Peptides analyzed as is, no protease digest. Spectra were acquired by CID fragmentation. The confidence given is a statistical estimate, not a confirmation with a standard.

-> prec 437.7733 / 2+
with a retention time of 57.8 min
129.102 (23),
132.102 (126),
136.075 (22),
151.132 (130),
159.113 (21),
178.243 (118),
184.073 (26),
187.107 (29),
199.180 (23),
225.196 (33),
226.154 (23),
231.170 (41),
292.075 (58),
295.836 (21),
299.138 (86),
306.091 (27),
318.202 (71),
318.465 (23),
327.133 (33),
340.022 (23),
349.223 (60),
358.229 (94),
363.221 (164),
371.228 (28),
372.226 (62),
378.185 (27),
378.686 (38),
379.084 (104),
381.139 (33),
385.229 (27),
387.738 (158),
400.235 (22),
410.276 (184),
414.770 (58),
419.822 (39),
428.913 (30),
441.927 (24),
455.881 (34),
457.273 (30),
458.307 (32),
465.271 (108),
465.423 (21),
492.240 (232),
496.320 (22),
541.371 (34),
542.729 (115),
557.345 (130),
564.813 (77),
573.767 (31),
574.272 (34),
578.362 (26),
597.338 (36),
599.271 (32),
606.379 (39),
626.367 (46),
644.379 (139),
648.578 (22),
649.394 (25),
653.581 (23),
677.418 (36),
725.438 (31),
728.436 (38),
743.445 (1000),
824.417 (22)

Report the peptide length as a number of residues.
Length: 8 residues.

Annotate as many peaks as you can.
y1 = 132.102; y2 = 231.170; y3 = 318.202; y4 = 465.271; y5 = 578.362; y6 = 649.394; b2 = 226.154; b4 = 410.276; b5 = 557.345; b6 = 644.379; b7 = 743.445; b7^2 = 372.226; y7-H2O = 728.436; b6-H2O = 626.367; b7-H2O = 725.438; b7-H2O^2 = 363.221; internal-SV-CO = 159.113; internal-SV = 187.107

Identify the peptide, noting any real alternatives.
1. KPALFSVL, probability 99%

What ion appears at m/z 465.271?
The peak at m/z 465.271 is y4: the last 4 residues (FSVL), charge 1+.

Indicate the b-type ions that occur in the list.
b2, b4, b5, b6 and b7.